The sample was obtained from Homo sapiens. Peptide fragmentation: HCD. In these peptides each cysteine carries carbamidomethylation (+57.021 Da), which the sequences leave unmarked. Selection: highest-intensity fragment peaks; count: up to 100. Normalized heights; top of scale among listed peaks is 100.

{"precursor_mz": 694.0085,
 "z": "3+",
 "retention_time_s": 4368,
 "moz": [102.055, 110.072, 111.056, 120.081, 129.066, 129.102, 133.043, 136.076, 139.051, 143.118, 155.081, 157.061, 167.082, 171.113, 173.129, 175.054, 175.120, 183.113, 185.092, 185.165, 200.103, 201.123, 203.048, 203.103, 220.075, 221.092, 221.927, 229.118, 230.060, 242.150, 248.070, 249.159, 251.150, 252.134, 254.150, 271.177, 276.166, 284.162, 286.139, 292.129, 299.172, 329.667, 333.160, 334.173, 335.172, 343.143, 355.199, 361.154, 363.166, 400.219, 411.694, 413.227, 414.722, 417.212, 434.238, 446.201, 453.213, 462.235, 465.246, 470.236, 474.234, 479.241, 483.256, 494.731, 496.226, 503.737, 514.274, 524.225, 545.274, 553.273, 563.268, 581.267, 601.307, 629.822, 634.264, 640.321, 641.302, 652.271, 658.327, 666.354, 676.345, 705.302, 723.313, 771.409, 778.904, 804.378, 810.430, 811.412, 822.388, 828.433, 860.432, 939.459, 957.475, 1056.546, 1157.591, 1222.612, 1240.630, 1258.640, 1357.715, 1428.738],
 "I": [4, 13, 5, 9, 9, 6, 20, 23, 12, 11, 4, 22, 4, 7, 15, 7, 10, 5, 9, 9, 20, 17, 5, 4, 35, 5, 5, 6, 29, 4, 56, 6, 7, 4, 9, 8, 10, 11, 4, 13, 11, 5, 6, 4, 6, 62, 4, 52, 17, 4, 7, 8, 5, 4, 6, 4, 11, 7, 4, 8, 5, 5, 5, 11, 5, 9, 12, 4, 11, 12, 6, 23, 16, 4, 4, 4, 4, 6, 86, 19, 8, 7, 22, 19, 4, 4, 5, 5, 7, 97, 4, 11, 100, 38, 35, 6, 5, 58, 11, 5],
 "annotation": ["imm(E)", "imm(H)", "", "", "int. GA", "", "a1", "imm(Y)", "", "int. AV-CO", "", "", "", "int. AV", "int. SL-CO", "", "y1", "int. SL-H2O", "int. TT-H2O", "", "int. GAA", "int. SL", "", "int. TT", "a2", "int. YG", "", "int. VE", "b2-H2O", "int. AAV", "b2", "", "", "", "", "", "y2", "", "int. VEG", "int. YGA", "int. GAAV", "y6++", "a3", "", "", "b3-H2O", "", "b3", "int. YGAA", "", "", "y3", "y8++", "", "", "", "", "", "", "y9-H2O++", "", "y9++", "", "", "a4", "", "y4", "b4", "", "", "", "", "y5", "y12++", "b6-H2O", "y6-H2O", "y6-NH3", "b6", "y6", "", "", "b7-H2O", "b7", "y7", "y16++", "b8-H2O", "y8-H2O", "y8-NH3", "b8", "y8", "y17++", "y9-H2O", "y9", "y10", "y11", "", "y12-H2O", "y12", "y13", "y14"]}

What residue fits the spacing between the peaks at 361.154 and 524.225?
The spacing comes out at 163.071. That corresponds to tyrosine (Y), residue mass 163.063.

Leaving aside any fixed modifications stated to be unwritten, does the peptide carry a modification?
No, none.

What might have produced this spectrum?
  CSLYGAAVTTVEGIGSTHTR (confidence 99%)

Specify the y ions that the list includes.
y1, y2, y3, y4, y5, y6, y7, y8, y9, y10, y11, y12, y13, y14, y16 and y17.

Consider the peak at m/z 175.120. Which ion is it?
m/z 175.120 corresponds to y1, i.e. the last residue (R), charge 1+.

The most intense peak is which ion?
m/z 957.475 is assigned as y9, that is, the last 9 residues (EGIGSTHTR), charge 1+.

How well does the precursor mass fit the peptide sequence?
Using the theoretical m/z of 694.0091, one obtains an error of -0.9 ppm.